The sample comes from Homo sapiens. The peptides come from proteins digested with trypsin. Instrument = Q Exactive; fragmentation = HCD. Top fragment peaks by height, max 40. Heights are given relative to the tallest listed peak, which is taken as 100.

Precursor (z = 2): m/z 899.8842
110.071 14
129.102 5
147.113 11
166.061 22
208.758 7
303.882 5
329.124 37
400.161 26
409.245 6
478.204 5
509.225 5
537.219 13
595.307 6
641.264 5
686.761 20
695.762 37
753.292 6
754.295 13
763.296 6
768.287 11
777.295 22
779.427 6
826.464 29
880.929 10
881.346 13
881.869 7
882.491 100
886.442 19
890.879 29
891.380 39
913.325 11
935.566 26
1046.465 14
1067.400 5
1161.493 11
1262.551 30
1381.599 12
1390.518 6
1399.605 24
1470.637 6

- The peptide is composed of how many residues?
  Residue count: 15.

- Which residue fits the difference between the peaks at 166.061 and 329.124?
  Delta = 163.063; match: tyrosine (Y) (residue mass 163.063).

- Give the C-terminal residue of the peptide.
  The residue is lysine (K).

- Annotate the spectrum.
  147.113 y1 +K
409.245 y3 +YV
595.307 y5 +AD
886.442 y8 +PGH
1046.465 y9 +C(cam)
1161.493 y10 +D
1262.551 y11 +T
1399.605 y12 +H
1470.637 y13 +A
166.061 b1 +(fo)-H
329.124 b2 +Y
400.161 b3 +A
537.219 b4 +H
753.292 b6 +TD
913.325 b7 +C(cam)
1067.400 b9 +PG
1390.518 b12 +HAD
695.762 b12²⁺
777.295 b13²⁺ +Y
129.102 y1-H2O
1381.599 y12-H2O
686.761 b12-H2O²⁺
768.287 b13-H2O²⁺
509.225 a4
890.879 parent-H2O²⁺
478.204 PGHAD internal
641.264 PGHADY internal
110.071 imm. H
891.380 parent-H2O²⁺ 13C

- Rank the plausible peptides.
  (fo)-HYAHTDC(cam)PGHADYVK - 0.85

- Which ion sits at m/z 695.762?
  That's b12²⁺ at m/z 695.762, in other words the first 12 residues (HYAHTDCPGHAD), charge 2+.